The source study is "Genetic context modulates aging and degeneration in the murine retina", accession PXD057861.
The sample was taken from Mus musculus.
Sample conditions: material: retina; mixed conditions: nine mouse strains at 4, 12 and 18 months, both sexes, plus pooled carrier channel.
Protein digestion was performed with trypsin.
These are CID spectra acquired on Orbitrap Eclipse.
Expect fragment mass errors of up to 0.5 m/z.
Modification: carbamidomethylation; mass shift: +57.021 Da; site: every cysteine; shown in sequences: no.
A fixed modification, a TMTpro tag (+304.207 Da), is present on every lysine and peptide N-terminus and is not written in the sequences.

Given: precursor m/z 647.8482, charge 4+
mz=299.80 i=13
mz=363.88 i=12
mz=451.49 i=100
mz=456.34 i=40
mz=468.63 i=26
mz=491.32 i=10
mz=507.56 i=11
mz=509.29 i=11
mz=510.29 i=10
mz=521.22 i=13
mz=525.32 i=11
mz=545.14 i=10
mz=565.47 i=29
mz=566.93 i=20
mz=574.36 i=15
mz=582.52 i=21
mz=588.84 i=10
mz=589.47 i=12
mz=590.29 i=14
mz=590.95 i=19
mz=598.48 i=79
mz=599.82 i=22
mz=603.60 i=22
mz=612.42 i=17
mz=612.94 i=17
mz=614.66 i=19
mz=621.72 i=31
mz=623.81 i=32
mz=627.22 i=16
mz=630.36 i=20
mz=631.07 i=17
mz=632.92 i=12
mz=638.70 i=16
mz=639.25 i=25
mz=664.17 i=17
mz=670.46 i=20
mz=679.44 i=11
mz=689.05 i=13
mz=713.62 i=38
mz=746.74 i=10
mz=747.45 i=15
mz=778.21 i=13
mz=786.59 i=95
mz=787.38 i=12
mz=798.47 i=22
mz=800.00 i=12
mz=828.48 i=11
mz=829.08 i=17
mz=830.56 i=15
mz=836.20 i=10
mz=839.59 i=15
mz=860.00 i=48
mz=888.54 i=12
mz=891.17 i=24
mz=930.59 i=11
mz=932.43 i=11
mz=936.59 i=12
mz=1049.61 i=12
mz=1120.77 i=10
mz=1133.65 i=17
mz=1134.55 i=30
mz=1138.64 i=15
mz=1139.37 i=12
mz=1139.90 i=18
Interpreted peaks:
y1: 451.49
b5++: 456.34
b2: 507.56
y2: 598.48
b3: 670.46
b11++: 786.59
b4: 798.47
y12++: 839.59
b12++: 860.00
b13++: 888.54
Suggested sequence: TTYQIENFAQAFGSQFK
Conf.: very high
Lower-ranked matches: none close
Molecular formula: C107[13C]14H180N24[15N]4O34 | Matched intensity: 33% | Cleavages seen: 9 of 16 | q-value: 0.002 | Protein match: Zinc finger protein 281 (Znf281, Q99LI5) | Protein positions: 822-838